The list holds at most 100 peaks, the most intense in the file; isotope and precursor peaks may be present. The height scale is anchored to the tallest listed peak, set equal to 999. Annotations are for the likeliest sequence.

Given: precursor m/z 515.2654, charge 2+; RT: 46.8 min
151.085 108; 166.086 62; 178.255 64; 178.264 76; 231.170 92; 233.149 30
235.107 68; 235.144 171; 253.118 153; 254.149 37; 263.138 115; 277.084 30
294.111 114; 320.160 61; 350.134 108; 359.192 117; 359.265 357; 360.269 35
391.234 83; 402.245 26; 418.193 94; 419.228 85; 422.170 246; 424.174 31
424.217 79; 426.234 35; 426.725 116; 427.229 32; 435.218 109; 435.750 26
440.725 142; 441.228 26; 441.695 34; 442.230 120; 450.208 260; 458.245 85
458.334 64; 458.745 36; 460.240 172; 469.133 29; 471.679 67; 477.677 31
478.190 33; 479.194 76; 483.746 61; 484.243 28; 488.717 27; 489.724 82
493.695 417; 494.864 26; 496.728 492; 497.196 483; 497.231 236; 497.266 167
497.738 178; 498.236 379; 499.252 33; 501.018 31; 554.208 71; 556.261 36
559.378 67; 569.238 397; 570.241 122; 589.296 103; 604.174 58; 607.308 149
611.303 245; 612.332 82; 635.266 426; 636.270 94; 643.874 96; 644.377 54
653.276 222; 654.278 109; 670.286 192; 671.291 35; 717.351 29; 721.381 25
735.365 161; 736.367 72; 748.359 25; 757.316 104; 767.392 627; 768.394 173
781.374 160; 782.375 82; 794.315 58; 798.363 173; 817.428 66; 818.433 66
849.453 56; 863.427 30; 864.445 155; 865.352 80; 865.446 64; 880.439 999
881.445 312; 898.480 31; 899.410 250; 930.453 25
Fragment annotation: 166.086 y1+, 611.303 y5+, 767.392 y7+, 930.453 y8+, 263.138 b2+, 320.160 b3+, 419.228 b4+, 864.445 b8+, 424.217 b8-NH3++, 235.144 a2+, 391.234 a4+, 768.394 y7+ 13C, 865.446 b8+ 13C
ID: VYGVSKETF
Confidence in the match: good, 90%
Formula: C48H72N10O15
Theoretical neutral mass: 1028.5179 Da
Share of listed intensity explained: 15%
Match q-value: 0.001
Stretches of unproven order: S5-T8

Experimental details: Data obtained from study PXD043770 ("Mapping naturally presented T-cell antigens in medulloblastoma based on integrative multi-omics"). The origin of the sample is Homo sapiens. Sample conditions: material: brain tumor tissue; clinical group: medulloblastoma; extract: HLA class I immunoprecipitation (W6/32). There was no protease digestion in this experiment. For these measurements the instrument was Orbitrap Fusion Lumos and fragmentation was done by CID.